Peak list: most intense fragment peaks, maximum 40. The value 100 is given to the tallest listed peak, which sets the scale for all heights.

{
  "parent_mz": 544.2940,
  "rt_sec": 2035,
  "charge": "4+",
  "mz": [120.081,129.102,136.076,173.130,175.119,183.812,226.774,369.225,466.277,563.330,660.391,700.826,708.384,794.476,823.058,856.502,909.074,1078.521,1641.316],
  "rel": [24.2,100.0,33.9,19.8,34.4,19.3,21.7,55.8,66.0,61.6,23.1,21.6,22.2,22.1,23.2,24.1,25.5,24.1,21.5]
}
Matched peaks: 175.12: y1; 369.23: y3; 466.28: y4; 563.33: y5; 856.50: y8
Peptide call: APDERPAAPQERPVPPPPPR
Reliability: 90%
Modified residues: none; Molecular formula: C96H152N30O28; Matched intensity: 38%; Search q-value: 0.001; Stretches of unproven order: A1-R12, P13-P15

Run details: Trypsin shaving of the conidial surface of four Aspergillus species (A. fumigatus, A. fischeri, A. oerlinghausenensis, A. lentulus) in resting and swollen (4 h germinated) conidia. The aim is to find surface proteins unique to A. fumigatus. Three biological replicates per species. Experimental condition: material: conidial surface peptides (trypsin shaving); medium: potato dextrose agar. Enzyme used for proteolysis: trypsin. The mass spectrometer used for acquisition was Q Exactive HF.